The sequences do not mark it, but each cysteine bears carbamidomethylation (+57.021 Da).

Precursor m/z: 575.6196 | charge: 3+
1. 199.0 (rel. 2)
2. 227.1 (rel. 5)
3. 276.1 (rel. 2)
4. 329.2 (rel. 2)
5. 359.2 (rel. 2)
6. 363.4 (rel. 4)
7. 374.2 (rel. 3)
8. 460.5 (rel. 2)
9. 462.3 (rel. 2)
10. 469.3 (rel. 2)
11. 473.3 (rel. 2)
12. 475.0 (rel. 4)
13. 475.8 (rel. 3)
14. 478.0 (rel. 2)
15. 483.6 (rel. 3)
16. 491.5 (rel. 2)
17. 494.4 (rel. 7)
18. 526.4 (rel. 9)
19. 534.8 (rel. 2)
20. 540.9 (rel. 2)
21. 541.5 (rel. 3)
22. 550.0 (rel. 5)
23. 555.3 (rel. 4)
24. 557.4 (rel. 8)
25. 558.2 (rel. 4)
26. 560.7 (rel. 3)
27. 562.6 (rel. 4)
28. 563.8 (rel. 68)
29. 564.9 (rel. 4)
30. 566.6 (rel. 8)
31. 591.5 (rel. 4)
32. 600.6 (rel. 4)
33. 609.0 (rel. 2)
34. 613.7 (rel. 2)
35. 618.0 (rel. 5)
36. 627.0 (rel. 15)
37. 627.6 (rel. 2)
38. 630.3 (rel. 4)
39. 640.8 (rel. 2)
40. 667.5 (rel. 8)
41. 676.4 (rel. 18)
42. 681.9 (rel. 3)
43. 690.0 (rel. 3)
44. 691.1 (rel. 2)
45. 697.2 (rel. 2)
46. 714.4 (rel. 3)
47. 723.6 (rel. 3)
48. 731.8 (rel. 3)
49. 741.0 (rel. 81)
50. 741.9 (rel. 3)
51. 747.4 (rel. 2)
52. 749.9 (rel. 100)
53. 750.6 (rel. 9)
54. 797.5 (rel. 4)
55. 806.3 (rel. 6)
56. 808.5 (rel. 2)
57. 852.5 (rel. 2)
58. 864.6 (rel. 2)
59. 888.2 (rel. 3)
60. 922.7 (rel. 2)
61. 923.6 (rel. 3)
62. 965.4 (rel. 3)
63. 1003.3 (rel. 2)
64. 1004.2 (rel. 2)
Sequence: LLFVSHQDGTTYMGR
Probability: 99%
Modifications: none; Elemental formula: C76H117N21O23S; Precursor mass error: +1.0 ppm; Intensity explained: 52%; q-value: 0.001; Neutral mass: 1723.837 Da; Residues the ladder does not order: S5-T10, G14-R15
Fragment annotation: 526.4 y4 | 627.0 y11 2+ | 676.4 y12 2+ | 749.9 y13 2+ | 227.1 b2 | 374.2 b3 | 473.3 b4 | 550.0 b10 2+ | 681.9 b12 2+ | 747.4 b13 2+ | 667.5 y12-H2O 2+ | 741.0 y13-H2O 2+

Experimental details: Material from Oryza sativa was analysed. Protease for the digest: trypsin. Instrument | LTQ Orbitrap. Expect fragment mass errors of up to 0.5 m/z.